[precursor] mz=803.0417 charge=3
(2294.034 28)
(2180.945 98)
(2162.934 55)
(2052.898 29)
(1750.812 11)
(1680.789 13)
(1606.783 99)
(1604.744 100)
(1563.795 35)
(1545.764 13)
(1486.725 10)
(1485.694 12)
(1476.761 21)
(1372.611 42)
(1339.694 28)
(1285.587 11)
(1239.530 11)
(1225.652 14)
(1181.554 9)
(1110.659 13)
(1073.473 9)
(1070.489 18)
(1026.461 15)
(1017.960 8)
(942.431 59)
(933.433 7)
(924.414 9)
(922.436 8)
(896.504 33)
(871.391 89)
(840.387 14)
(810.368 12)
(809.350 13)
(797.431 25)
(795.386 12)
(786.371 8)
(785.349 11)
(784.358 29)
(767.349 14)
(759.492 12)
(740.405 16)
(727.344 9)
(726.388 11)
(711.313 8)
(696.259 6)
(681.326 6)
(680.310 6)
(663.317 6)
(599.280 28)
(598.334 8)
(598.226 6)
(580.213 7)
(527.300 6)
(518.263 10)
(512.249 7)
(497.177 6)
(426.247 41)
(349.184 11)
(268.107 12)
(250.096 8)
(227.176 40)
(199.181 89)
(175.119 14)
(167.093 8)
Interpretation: LLEGEDAH[Carbamidomethyl]LSSQQASGQSYSSR - 85%
Mass error: -0.6 ppm; Share of listed intensity explained: 51%; Bond coverage: 18 of 21; Source protein: Keratin, type I cytoskeletal 16 (KRT16, P08779); Location: 420-441; Taxon: Homo sapiens; Order taken from the database: G4-E5, S11-Q12
Fragment ions:
175.119,y1
199.181,a2
227.176,b2
349.184,y3
512.249,y4
518.263,b9++
599.280,y5
727.344,y6
784.358,y7
840.387,y15++
871.391,y8
922.436,b8
924.414,y9-H2O
933.433,y17++
942.431,y9
1017.960,y19-NH3++
1026.461,y19++
1070.489,y10
1285.587,y12
1372.611,y13
1485.694,y14
1680.789,b16
1750.812,y16
2162.934,y20-H2O
2180.945,y20
2294.034,y21

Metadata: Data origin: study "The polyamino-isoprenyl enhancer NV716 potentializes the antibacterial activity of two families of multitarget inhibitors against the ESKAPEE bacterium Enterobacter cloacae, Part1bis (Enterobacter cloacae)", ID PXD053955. The sample comes from Enterobacter cloacae. Conditions of this sample: strain: ATCC 23355; material: cell lysate; extract: streptavidin enrichment of click-labelled proteins. The proteins were cleaved with trypsin. Measurements were performed with Q Exactive Plus as the instrument. Fragment peaks have been charge-reduced to 1+ wherever their charge could be determined.